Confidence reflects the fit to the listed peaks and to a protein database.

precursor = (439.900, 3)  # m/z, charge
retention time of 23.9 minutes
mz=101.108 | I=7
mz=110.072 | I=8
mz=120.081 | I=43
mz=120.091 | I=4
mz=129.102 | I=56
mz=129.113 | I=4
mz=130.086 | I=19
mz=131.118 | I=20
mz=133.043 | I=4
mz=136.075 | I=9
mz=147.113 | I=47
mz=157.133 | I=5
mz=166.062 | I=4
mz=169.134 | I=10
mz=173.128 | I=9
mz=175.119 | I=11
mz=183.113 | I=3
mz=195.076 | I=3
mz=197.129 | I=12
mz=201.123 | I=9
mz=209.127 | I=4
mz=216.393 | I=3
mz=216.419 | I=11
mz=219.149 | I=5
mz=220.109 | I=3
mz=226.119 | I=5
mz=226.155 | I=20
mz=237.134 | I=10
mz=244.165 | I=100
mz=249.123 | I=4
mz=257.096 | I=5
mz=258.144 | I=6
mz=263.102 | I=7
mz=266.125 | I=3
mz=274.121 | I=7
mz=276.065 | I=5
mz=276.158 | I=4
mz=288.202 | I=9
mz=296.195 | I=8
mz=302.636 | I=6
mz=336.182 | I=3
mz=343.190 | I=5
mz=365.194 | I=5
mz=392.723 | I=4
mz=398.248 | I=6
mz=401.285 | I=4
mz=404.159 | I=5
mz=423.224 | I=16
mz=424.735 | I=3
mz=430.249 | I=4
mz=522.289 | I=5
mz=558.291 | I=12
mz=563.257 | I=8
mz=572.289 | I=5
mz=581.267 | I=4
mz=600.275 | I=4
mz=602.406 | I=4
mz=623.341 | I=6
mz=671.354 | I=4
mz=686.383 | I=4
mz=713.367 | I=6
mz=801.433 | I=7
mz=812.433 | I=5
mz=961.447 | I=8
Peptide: LC(cam)DKPVVFDPK
Match probability: 90%
Modifications: carbamidomethylation on C2 | Chemical formula: C60H96N14O17S | Monoisotopic mass: 1316.6799 Da | Matched intensity: 52% | Source protein: Eukaryotic translation elongation factor 1 (EmuJ_000113800, A0A087VYS3) | Location: 203-213 | Precursor neutral mass: 1316.678 Da | Residues whose order the peaks leave open: L1-C2, D3-V6, F8-D9
Fragment assignments:
244.165 → y2
129.102 → y1-H2O
147.113 → y1
120.081 → imm(F)
226.155 → y2-H2O
130.086 → y1-NH3
558.291 → int(PVVFD)
296.195 → int(PVV)
274.121 → b2
101.108 → imm(K)
713.367 → b6
404.159 → int(C(cam)DK)
812.433 → b7
686.383 → y6-H2O
133.043 → imm(C(cam))
Another precursor seems to contribute: VHQESLTVFEK, 3+, precursor 439.57. Ions: b2 237.134, y2 276.158, b3 365.194, y3 423.224, y4 522.289, b5 581.267, y5 623.341

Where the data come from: The sample analysed here came from Echinococcus multilocularis. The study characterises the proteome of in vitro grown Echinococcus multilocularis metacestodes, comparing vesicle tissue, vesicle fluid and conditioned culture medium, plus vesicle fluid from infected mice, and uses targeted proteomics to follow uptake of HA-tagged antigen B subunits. The sample: material: metacestode vesicle tissue; method: nanoLC C18, Q Exactive, data-dependent label-free. The proteins were cleaved with trypsin. Fragmentation used: HCD.